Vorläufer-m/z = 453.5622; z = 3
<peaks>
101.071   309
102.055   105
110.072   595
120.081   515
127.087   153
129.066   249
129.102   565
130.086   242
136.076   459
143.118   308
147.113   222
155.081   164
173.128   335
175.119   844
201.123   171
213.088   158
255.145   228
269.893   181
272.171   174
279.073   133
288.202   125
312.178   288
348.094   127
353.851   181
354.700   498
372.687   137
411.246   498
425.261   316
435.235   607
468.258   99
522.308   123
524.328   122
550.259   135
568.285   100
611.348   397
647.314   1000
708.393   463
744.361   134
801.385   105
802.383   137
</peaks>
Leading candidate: LSQTQGPPDYPR [secure]
Modifications: none
Monoisotopic mass: 1357.6626 Da
Error: +1.6 ppm
Intensity explained: 40%
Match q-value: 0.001
Protein: Large ribosomal subunit protein mL49 (MRPL49, Q13405)
Position in protein: 26-37
Neutral mass: 1357.665 Da
Fragment annotation: immonium Q (101.071), immonium Y (136.076), a2 (173.128), y1 (175.119), b2 (201.123), y2-NH3 (255.145), y2 (272.171), y6++ (372.687), y3 (435.235), y4 (550.259), y5 (647.314), y6 (744.361), y7 (801.385)

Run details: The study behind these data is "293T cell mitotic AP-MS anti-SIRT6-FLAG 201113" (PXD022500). Species of origin: Homo sapiens. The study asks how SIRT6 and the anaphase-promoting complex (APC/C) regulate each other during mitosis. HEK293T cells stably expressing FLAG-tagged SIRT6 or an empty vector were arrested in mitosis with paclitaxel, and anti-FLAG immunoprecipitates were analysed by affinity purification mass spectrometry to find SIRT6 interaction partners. Paclitaxel-arrested 293T cells lysed, anti-FLAG immunoprecipitation, SDS-PAGE, in-gel tryptic digestion; nano-LC C18 120 min gradient, Q Exactive HF-X DDA, ion trap CID MS/MS; Sequest HT/Proteome Discoverer and SAINT scoring. Sample conditions: strain: HEK293T; material: cells; treatment: paclitaxel (mitotic arrest); time: mitosis; medium: DMEM with 10% fetal bovine serum; extract: anti-FLAG immunoprecipitation, in-gel digest. The protein sample was treated with trypsin for digestion. Ion dissociation was performed by HCD.